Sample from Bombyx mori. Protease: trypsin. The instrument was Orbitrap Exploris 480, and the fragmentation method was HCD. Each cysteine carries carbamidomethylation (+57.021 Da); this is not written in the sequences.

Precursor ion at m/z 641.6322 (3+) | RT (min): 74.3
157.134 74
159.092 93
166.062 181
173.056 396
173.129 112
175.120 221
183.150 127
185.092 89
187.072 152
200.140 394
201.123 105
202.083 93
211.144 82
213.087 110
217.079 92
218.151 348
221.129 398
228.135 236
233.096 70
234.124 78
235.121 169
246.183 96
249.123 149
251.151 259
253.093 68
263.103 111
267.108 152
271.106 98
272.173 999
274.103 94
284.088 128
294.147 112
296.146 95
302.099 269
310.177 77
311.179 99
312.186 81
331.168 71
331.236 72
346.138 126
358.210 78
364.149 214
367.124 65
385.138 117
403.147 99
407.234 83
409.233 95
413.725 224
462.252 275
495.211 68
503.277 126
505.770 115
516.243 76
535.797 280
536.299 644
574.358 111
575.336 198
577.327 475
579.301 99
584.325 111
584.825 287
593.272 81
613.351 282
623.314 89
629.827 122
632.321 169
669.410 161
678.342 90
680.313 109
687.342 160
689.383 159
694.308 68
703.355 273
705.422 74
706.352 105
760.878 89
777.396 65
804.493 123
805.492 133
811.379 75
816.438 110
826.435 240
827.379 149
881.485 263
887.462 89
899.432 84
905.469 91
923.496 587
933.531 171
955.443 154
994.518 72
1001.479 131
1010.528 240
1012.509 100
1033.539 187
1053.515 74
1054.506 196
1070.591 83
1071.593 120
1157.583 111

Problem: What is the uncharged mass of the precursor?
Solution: Taking the proton mass 1.00728 off the m/z and then multiplying by 3 gives 1921.875 Da.

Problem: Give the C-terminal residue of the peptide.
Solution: Lysine, K.

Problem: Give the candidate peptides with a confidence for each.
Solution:
#1 DGETFDTFSPHDGSVIAK (0.99)

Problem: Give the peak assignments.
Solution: 173.056 = b2, 200.140 = y2-H2O, 201.123 = y2-NH3, 218.151 = y2, 274.103 = a3, 284.088 = b3-H2O, 302.099 = b3, 331.236 = y3, 346.138 = int(TFD-H2O), 364.149 = int(TFD), 385.138 = b4-H2O, 403.147 = b4, 413.725 = y8 2+, 462.252 = y9 2+, 505.770 = y10 2+, 574.358 = y6, 579.301 = y11 2+, 593.272 = int(PHDGSV), 629.827 = y12 2+, 678.342 = y13-H2O 2+, 687.342 = y13 2+, 689.383 = y7, 760.878 = y14 2+, 826.435 = y8, 923.496 = y9, 1010.528 = y10